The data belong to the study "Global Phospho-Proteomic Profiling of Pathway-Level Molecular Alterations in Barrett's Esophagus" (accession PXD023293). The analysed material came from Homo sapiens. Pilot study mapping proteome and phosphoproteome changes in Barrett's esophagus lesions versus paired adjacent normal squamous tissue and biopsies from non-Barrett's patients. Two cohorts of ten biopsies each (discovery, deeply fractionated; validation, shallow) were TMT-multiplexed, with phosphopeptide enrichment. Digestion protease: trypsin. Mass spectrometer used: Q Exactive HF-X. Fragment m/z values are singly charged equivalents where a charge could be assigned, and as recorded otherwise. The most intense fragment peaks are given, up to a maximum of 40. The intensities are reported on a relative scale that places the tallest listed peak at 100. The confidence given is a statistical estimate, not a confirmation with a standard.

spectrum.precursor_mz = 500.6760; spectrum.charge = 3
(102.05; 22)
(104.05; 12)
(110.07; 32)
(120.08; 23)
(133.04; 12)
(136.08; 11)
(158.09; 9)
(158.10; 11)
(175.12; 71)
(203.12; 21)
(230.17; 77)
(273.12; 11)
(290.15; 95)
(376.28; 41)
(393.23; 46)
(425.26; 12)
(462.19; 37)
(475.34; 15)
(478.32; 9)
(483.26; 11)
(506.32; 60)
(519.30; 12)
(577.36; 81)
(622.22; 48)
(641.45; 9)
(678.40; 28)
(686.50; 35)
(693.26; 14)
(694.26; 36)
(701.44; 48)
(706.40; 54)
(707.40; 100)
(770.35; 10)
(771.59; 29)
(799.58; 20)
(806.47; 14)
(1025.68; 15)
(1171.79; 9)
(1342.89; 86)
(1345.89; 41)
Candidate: (+229.16)-VK(+229.16)IPEVK(+229.16)
ID confidence: 99%
PTMs: a TMT 6/10/11-plex tag on the N-terminus, a TMT 6/10/11-plex tag on K2 and a TMT 6/10/11-plex tag on K7
Mass error: +0.4 ppm
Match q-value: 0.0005
Neutral mass: 1499.006 Da
Order not fixed by the main ion series: P4-E5
Fragment assignments: 102.05 is Imm-E, 230.17 is whole tag, 376.28 is y1+, 475.34 is y2+, 686.50 is b2+, 701.44 is y4+, 771.59 is a3+, 799.58 is b3+, 1025.68 is b5+, 1171.79 is y6+